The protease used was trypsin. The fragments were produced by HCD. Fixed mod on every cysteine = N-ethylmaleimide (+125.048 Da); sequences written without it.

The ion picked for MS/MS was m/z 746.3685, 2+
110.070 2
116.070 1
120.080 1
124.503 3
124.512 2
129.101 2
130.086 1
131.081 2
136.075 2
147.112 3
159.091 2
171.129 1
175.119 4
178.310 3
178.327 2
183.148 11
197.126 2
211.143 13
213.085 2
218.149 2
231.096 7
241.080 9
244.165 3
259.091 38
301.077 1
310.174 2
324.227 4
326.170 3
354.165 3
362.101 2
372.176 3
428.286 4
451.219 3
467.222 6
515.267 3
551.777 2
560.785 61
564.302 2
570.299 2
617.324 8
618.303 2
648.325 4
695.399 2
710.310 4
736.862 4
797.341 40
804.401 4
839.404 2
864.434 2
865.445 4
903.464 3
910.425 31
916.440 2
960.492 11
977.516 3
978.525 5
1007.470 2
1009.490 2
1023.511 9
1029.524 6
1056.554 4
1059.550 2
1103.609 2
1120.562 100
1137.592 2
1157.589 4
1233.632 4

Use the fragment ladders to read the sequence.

For precursor m/z 746.3685 and charge 2+: neutral mass 1490.722 Da.

Take water plus a proton (19.018) as the start and read the y series from the C-terminus:
y1 175.119: +156.101 = R
y3 467.222: +292.103 = a gap (could be E + Y, in either order)
y5 710.310: +243.088 = a gap (could be D + Q, or E + N, or G + W, in either order)
y6 797.341: +87.031 = S
y7 910.425: +113.084 = L/I
y8 1023.511: +113.086 = L/I
y9 1120.562: +97.051 = P
How far from the last y ion to MH+? 371.17 = unidentified residues

Series: b; read from: N-terminus; start: a proton (1.007):
b2 259.091: +258.084 = a mass that would fit E + E
b3 372.176: +113.085 = L/I
b? 695.399: +323.223 = unidentified residues

The steps fix <258.084>LPLLS<243.088><292.103>R, where a mass stands for residues that they leave open. Read L as L or I.

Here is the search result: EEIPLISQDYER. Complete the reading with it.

EE accounts for the 258.084 gap (calc. 258.085).
QD accounts for the 243.088 gap (calc. 243.086).
YE accounts for the 292.103 gap (calc. 292.106).
The whole peptide comes to 1490.725 Da, against 1490.722 measured.

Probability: 99%
Explained peaks:
imm(Y) 136.075
y1 175.119
internal IP-CO 183.148
internal IP 211.143
a2 231.096
b2-H2O 241.080
b2 259.091
internal IPL 324.227
b3-H2O 354.165
b3 372.176
b4-H2O 451.219
y3 467.222
y9-H2O^2 551.777
y9^2 560.785
b5-H2O 564.302
y10^2 617.324
b6 695.399
y5 710.310
y6 797.341
y7 910.425
y8 1023.511
y9 1120.562